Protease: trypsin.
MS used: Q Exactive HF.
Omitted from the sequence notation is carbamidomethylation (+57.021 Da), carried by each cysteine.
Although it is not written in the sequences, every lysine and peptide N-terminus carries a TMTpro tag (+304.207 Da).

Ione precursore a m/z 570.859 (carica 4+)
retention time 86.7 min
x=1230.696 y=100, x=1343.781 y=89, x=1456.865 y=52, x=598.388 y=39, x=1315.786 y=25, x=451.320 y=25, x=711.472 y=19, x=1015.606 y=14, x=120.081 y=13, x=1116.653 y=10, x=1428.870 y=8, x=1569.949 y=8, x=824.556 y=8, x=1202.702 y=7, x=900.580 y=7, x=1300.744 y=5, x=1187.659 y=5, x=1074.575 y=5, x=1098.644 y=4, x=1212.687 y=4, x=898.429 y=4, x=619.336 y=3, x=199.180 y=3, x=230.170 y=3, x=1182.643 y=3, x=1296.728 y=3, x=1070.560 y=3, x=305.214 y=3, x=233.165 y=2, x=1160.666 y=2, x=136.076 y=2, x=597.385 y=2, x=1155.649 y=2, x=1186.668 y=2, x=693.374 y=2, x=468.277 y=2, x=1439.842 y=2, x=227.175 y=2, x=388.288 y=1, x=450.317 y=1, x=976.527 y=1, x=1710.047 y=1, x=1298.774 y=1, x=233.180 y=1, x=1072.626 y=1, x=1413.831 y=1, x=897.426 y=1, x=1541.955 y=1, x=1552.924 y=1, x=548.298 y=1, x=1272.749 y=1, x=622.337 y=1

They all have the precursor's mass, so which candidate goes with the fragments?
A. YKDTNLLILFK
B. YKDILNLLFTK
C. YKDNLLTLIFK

Select A (YKDTNLLILFK). Tally of matched b and y ions: 12 for A, 4 for B and 9 for C.

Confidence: 0.99
Interpreted peaks: 1230.696 (b5); 1343.781 (b6); 1456.865 (b7); 598.388 (y2); 1315.786 (a6); 451.320 (y1); 711.472 (y3); 1015.606 (b3); 120.081 (immonium F); 1116.653 (b4); 1428.870 (a7); 1569.949 (b8); 824.556 (y4); 1202.702 (a5); 900.580 (b2); 1098.644 (b4-H2O); 1212.687 (b5-H2O); 199.180 (int LL-CO); 305.214 (intact tag); 136.076 (immonium Y); 468.277 (b1); 1439.842 (b7-NH3); 227.175 (int LL); 1541.955 (a8); 1552.924 (b8-NH3)